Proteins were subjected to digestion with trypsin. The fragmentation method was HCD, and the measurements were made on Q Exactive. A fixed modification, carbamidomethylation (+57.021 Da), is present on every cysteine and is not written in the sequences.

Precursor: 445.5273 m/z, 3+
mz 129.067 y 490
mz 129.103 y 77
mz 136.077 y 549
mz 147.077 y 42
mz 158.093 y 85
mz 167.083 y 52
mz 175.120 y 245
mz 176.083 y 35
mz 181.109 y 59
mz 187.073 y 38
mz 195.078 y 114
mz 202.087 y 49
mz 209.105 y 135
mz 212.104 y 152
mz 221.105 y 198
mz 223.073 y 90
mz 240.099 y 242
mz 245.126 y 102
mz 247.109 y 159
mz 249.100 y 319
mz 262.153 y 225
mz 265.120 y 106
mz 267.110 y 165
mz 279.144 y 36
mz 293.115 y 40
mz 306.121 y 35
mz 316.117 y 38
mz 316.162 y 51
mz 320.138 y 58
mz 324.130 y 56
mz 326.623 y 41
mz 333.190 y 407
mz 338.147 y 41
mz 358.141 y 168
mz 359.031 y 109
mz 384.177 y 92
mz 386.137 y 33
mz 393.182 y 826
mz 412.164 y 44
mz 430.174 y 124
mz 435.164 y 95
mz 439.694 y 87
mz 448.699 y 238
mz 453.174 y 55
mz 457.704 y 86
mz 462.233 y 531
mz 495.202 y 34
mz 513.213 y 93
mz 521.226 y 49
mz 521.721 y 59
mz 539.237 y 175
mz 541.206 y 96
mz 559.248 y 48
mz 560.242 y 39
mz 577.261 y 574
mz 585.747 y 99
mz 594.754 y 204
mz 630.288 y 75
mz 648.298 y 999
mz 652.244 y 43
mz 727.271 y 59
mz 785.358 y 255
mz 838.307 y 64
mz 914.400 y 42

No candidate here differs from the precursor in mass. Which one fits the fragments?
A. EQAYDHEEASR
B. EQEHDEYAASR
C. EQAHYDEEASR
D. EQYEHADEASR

D

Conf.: 99%
Fragment assignments: 175.120 [y1], 262.153 [y2], 333.190 [y3], 462.233 [y4], 577.261 [y5], 648.298 [y6], 785.358 [y7], 393.182 [y7^2], 914.400 [y8], 457.704 [y8^2], 539.237 [y9^2], 158.093 [y1-17], 245.126 [y2-17], 316.162 [y3-17], 559.248 [y5-18], 630.288 [y6-18], 384.177 [y7-18^2], 448.699 [y8-18^2], 594.754 [y10-17^2], 240.099 [b2-18], 181.109 [int HA-28], 187.073 [int AD], 209.105 [int HA], 249.100 [int EH-18], 265.120 [int YE-28], 267.110 [int EH], 293.115 [int YE], 316.117 [int ADE], 320.138 [int EHA-18], 324.130 [int HAD], 338.147 [int EHA], 412.164 [int YEH-18], 430.174 [int YEH], 453.174 [int EHAD], 136.077 [immonium Y]